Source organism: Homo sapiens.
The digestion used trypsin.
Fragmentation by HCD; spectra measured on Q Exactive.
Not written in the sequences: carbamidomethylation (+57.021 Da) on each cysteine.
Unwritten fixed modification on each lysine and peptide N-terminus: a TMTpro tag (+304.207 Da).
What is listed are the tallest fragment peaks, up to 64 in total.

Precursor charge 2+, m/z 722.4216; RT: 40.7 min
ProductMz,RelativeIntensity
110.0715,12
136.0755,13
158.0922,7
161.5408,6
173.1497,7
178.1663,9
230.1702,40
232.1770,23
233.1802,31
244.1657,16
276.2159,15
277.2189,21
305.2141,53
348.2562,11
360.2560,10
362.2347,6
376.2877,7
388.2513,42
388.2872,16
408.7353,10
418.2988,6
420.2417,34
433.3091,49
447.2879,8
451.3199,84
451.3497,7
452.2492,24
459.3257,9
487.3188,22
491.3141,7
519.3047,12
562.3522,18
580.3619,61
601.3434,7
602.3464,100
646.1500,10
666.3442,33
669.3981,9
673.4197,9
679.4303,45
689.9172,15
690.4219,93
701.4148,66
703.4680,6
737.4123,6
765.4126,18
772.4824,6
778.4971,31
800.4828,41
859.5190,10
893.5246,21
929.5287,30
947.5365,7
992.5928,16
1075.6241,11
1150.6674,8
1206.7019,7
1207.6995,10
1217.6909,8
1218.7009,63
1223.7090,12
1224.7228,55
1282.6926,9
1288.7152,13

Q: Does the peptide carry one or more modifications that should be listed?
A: Yes; oxidation on M1.

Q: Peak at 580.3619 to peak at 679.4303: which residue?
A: Subtraction gives 99.0684, which matches the residue mass of valine (V) (99.0684).

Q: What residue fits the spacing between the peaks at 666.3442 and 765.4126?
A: The peaks are 99.0684 apart, matching valine (V) with residue mass 99.0684.

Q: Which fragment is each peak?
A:
mz,ion
305.21,intact tag
433.31,y1-H2O
451.32,y1
452.25,b1
487.32,b2-CH4SO
562.35,y2-H2O
580.36,y2
602.35,b3-CH4SO
666.34,b3
679.43,y3
690.42,p-CH4SO 2+
701.41,b4-CH4SO
737.41,a4
765.41,b4
778.50,y4
800.48,b5-CH4SO
893.52,y5
929.53,b6-CH4SO
992.59,y6

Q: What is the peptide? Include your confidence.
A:
- M[+15.9949]VDVVEK 0.99

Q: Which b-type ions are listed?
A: b1, b3 and b4.

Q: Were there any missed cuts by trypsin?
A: Zero.